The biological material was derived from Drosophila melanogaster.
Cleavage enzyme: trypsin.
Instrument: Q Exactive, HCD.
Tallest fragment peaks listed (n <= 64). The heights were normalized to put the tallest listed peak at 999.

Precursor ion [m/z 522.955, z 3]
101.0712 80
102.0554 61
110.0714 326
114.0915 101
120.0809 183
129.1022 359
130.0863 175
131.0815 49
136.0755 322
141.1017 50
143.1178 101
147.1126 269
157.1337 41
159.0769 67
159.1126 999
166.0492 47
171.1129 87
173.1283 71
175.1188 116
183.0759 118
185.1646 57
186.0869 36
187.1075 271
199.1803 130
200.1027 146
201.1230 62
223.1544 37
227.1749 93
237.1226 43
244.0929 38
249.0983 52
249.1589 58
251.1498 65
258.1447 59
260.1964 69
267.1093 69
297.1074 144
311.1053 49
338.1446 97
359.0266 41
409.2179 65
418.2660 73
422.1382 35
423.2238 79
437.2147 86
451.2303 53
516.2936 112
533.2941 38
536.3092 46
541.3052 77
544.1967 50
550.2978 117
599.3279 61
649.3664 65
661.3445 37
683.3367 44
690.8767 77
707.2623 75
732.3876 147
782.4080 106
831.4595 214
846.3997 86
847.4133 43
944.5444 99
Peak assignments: 147.1126 [y1+]; 260.1964 [y2+]; 418.2660 [y4+]; 533.2941 [y5+]; 661.3445 [y6+]; 732.3876 [y7+]; 831.4595 [y8+]; 944.5444 [y9+]; 541.3052 [y10++]; 690.8767 [y13++]; 187.1075 [b2+]; 129.1022 [y1-H2O+]; 130.0863 [y1-NH3+]; 201.1230 [y4-NH3++]; 258.1447 [y5-H2O++]; 159.1126 [a2+]; 131.0815 [int SA-CO]; 143.1178 [int VA-CO]; 159.0769 [int SA]; 171.1129 [int VA]; 200.1027 [int AQ]; 223.1544 [int HL-CO]; 244.0929 [int QD]; 249.0983 [int EH-H2O]; 251.1498 [int HL]; 267.1093 [int EH]; 338.1446 [int AEH]; 437.2147 [int VAEH]; 451.2303 [int AEHL]; 101.0712 [imm. Q]; 102.0554 [imm. E]; 110.0714 [imm. H]
ID: SVVAEHLVAQDSAIK
Match confidence: firm, 99%
Other possibilities: none in contention
Modified residues: none
Chemical formula: C68H115N19O23
Cleavages seen: 10 of 14
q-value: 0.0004
Protein's organism: Drosophila melanogaster
Stretches of unproven order: S1-V2, V3-E5, S12-A13